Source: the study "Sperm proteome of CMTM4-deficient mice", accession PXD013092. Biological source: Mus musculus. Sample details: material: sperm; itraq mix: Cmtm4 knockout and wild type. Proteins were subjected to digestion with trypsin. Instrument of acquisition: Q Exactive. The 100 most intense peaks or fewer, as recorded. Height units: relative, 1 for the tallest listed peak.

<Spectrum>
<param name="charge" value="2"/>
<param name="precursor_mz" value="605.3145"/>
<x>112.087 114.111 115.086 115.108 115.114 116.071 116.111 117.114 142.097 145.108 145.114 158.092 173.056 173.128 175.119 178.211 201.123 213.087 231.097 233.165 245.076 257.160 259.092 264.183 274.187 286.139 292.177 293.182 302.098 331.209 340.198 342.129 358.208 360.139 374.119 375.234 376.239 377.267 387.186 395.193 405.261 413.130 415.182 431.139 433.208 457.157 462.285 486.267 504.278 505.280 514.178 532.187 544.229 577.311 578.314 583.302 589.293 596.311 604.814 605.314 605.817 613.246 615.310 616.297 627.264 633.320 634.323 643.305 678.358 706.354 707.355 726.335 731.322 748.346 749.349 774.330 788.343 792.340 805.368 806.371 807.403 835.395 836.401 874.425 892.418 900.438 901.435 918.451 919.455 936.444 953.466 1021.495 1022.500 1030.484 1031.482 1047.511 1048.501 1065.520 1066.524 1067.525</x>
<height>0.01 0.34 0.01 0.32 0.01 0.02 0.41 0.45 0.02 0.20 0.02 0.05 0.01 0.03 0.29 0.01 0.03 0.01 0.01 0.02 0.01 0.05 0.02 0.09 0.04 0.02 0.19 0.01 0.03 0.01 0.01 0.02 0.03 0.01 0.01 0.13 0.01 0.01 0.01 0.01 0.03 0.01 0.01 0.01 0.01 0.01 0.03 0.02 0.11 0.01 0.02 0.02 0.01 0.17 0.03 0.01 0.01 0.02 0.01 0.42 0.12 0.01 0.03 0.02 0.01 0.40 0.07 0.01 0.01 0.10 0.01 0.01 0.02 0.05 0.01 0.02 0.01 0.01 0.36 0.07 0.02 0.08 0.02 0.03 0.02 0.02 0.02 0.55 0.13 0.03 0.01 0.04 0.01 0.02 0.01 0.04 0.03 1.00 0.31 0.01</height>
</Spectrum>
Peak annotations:
175.119,y1 +R
274.187,y2 +V
375.234,y3 +T
504.278,y4 +E
633.320,y5 +E
748.346,y6 +D
805.368,y7 +G
918.451,y8 +L
292.177,b1 +[iTRAQ4plex]-F
405.261,b2 +L
462.285,b3 +G
577.311,b4 +D
706.354,b5 +E
835.395,b6 +E
936.444,b7 +T
158.092,y1-17
257.160,y2-17
358.208,y3-17
486.267,y4-18
615.310,y5-18
616.297,y5-17
731.322,y6-17
788.343,y7-17
900.438,y8-18
264.183,a1
377.267,a2
678.358,a5
807.403,a6
596.311,precursor-18(2+)
605.314,precursor(2+)
173.056,int(GD)
173.128,int(TV-28)
201.123,int(TV)
213.087,int(ET-18)
231.097,int(ET)
245.076,int(DE)
259.092,int(EE)
286.139,int(LGD)
302.098,int(GDE)
342.129,int(EET-18)
360.139,int(EET)
374.119,int(DEE)
415.182,int(LGDE)
431.139,int(GDEE)
112.087,immonium R-17
145.108,intact tag
114.111,reporter
115.108,reporter
115.114,reporter
116.111,reporter
117.114,reporter
293.182,b1 isotope
376.239,y3 isotope
505.280,y4 isotope
578.314,b4 isotope
605.817,precursor(2+) isotope
634.323,y5 isotope
707.355,b5 isotope
749.349,y6 isotope
806.371,y7 isotope
836.401,b6 isotope
919.455,y8 isotope
Leading candidate: [iTRAQ4plex]-FLGDEETVR
ID confidence: 99%
PTMs: an iTRAQ 4-plex tag on the N-terminus | Molecular formula: C50[13C]3H84N13[15N]O18 | Theoretical neutral mass: 1208.6159 Da | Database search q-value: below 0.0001 | Order taken from the database: none